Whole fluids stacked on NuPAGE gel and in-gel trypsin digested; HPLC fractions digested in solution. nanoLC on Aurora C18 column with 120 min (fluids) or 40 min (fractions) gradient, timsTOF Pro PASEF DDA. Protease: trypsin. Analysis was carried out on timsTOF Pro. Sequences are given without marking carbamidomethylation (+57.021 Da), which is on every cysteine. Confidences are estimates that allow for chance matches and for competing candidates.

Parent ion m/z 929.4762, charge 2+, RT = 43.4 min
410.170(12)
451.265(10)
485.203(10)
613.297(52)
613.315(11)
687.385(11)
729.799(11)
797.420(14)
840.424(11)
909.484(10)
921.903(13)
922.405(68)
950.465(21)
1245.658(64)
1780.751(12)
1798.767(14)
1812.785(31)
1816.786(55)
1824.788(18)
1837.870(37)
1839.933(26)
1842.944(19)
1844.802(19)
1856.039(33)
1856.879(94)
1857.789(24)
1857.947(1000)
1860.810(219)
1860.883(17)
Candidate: YTYGKPVVGSVTATVCR, 90%
Modified residues: only the fixed ones
Precursor mass error: -4.1 ppm
Stretches of unproven order: Y1-T2, Y3-G4, P6-V8, G9-R17
Explained peaks:
m/z 410.170: b3-H2O+
m/z 485.203: b4+
m/z 613.297: b5+
m/z 687.385: y13++
m/z 797.420: y15++
m/z 950.465: y9+
m/z 1245.658: y12+
m/z 1857.947: precursor+